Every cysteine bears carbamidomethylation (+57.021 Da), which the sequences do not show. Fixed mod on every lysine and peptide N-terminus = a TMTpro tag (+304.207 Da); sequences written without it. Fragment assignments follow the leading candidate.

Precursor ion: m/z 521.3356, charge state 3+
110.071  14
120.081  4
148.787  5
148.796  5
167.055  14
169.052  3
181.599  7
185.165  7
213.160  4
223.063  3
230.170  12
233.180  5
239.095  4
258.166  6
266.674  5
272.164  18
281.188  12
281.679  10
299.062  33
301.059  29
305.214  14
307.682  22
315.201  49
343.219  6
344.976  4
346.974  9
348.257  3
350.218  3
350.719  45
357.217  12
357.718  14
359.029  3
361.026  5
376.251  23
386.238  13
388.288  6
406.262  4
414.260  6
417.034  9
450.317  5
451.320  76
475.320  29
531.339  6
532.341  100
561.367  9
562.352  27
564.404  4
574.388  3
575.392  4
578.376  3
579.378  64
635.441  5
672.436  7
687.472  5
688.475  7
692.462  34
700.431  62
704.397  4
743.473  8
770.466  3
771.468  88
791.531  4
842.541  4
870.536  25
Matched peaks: 451.320: y_1, 579.378: y_2, 692.462: y_3, 791.531: y_4, 376.251: b_1, 475.320: b_2, 532.341: b_3, 700.431: b_5, 771.468: b_6, 870.536: b_7, 561.367: y_2-H2O, 562.352: y_2-NH3, 281.679: y_2-NH3 2+, 348.257: a_1, 672.436: a_5, 743.473: a_6, 842.541: a_7, 185.165: int VI-CO, 213.160: int VI, 305.214: whole tag
Sequence: AVGPAAVIQK
Est. probability: 0.99
Close rivals: n/a
Molecular formula: C59[13C]14H126N14[15N]4O18; Monoisotopic mass: 1560.9849 Da; Share of listed intensity explained: 58%; Backbone bonds with an ion: 8 of 9; Measured neutral mass: 1560.985 Da; Residues the ladder does not order: P4-A5

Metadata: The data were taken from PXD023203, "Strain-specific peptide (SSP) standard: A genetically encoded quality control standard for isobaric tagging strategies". Source organism: Mus musculus. Conditions of this sample: material: liver; mixed channels: liver from 8 mouse strains (129S1/SvImJ, A/J, C57BL/6J, CAST/EiJ, NOD/ShiLtJ, NZO/HlLtJ, PWK/PhJ, WSB/EiJ). The proteins were cleaved with trypsin. Instrument: Orbitrap Eclipse (fragmentation by HCD).